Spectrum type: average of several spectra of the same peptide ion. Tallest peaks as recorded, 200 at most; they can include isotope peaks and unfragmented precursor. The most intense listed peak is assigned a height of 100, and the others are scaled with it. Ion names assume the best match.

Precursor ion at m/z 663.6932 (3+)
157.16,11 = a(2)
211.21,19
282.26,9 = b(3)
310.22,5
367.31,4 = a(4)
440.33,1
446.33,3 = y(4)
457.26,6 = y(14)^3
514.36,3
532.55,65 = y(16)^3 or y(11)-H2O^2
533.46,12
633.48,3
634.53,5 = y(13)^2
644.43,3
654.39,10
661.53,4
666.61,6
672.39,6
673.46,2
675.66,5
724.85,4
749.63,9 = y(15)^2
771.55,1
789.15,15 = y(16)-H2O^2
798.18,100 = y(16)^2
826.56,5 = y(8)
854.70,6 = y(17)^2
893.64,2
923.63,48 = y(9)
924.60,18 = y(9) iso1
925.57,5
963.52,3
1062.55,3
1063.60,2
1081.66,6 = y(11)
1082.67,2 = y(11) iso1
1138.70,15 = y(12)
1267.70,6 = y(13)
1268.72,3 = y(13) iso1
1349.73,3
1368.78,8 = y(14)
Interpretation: LAPLPETEGSAPGHVSTVVK [0.98]
Modifications: none
Formula: C88H145N23O29
Calculated mass: 1988.0579 Da
Matched intensity: 77%
Order taken from the database: L1-P3, S10-A11, G13-S16, T17-K20

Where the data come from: Source species: Zea mays. For these spectra the fragmentation method was HCD. Fragments were measured at unit resolution, so match them within 0.5 m/z.